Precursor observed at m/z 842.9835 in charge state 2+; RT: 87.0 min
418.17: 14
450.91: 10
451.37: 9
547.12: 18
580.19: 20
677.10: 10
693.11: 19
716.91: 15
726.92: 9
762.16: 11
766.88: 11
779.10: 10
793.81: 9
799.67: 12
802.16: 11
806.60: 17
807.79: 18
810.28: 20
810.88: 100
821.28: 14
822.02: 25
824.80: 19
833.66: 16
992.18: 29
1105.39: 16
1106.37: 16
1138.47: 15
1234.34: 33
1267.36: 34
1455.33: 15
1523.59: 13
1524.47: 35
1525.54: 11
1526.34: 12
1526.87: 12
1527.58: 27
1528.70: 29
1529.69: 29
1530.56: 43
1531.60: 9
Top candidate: [+304.2071]-IESTQELEK[+304.2071] (confidence 0.99)
Calculated mass: 1683.9540 Da; Intensity explained: 31%; Bond coverage: 6 of 8; Neutral mass: 1683.952 Da
Explained peaks: [(418.17, "b1"), (450.91, "y1"), (547.12, "b2"), (580.19, "y2"), (693.11, "y3"), (822.02, "y4"), (833.66, "parent-H2O++"), (992.18, "b6"), (1105.39, "b7"), (1138.47, "y7"), (1234.34, "b8"), (1267.36, "y8")]

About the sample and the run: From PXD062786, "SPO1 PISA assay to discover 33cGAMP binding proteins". In terms of species, the sample is from Bacillus phage SPO1. Conditions of this sample: material: phage-infected cell lysate; extract: soluble protein after heat treatment (PISA); multiplexed conditions: buffer control, 3′3′-cGAMP 200 µM, 3′3′-cGG 200 µM; heat gradient 48–58 °C. Proteins were cut into peptides with trypsin. Fragmentation: CID; instrument: Orbitrap Eclipse. The fragment scans are low resolution (about ±0.5 m/z).